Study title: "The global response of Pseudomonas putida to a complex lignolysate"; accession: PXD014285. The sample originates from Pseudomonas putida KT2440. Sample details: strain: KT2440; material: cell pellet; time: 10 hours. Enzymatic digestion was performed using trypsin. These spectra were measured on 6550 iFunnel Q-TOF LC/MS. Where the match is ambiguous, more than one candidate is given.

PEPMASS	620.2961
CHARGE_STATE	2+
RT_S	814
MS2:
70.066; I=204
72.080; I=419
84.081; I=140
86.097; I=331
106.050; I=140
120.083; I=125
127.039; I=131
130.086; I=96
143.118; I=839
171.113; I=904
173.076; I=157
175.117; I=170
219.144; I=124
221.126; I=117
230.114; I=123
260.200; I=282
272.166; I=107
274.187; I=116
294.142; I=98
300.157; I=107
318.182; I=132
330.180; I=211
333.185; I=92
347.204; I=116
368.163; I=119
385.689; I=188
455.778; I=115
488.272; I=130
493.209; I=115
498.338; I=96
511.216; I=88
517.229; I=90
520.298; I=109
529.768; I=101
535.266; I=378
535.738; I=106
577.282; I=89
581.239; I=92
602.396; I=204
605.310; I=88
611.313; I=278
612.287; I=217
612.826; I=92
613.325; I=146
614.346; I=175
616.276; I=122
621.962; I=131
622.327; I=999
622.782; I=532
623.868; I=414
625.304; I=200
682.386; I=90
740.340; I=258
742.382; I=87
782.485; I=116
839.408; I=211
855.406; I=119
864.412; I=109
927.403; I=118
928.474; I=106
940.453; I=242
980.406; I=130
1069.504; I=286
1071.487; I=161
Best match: AVETVDFMTAR (prob. 90%)
PTMs: none
Calculated mass: 1238.5965 Da
Explained intensity: 34%
Source protein: GMP synthase [glutamine-hydrolyzing] (guaA, Q88P21)
Observed mass: 1238.578 Da
Stretches of unproven order: A1-V2, F7-M8, T9-A10
Assignments: 72.080 [imm(V)], 120.083 [imm(F)], 143.118 [a2], 171.113 [b2], 175.117 [y1], 272.166 [a3], 300.157 [b3], 330.180 [y3-NH3], 347.204 [y3], 493.209 [int VDFM], 625.304 [y5], 740.340 [y6], 839.408 [y7], 940.453 [y8], 1069.504 [y9]